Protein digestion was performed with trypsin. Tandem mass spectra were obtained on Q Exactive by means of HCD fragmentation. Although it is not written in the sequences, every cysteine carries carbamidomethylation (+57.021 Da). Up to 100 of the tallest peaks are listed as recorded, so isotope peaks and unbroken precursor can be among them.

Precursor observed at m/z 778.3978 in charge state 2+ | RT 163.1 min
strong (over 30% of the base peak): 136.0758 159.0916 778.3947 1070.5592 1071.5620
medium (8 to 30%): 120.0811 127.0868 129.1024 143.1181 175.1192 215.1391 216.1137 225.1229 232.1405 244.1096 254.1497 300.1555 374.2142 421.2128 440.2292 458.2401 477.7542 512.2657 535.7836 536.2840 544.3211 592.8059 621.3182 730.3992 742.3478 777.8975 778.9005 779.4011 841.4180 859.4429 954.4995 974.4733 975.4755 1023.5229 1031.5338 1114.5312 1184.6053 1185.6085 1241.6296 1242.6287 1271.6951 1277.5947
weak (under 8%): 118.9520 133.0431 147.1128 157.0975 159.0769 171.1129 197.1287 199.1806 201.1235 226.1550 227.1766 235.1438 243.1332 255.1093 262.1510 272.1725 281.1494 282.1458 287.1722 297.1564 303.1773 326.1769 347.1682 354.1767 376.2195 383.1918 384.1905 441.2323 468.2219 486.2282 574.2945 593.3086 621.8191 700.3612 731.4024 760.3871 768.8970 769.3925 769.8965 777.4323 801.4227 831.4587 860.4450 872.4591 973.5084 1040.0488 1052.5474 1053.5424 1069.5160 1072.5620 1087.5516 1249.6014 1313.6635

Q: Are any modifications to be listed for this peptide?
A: No modification to report.

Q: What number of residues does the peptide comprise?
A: It has 14 residues.

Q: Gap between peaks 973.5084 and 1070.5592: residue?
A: Peak-to-peak difference 97.0508; matches proline (P), residue mass 97.0528.

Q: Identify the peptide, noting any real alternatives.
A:
1. ELGWPTANLQVDGR	secure

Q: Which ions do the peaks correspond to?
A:
mz,ion
159.0916,imm(W)
175.1192,y1
215.1391,a2
225.1229,b2-H2O
232.1405,y2
243.1332,b2
282.1458,b3-H2O
300.1555,b3
347.1682,y3
384.1905,internal-PTAN
468.2219,b4-H2O
535.7836,y10++
536.2840,y10++ isotope
574.2945,y5
769.3925,p-H2O++
769.8965,p-H2O++ isotope
778.3947,p++
778.9005,p++ isotope
801.4227,y7
872.4591,y8
973.5084,y9
1052.5474,y10-H2O
1053.5424,y10-H2O isotope
1070.5592,y10
1071.5620,y10 isotope
1072.5620,y10 2nd isotope
1313.6635,y12

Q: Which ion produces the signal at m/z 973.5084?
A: At m/z 973.5084 the ion is y9, which denotes the last 9 residues (TANLQVDGR), charge 1+.

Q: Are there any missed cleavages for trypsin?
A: Count: 0.

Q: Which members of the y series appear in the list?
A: y1, y2, y3, y5, y7, y8, y9, y10 and y12.

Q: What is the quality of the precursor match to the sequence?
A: The theoretical m/z is 778.3968, which gives an error of +1.3 ppm.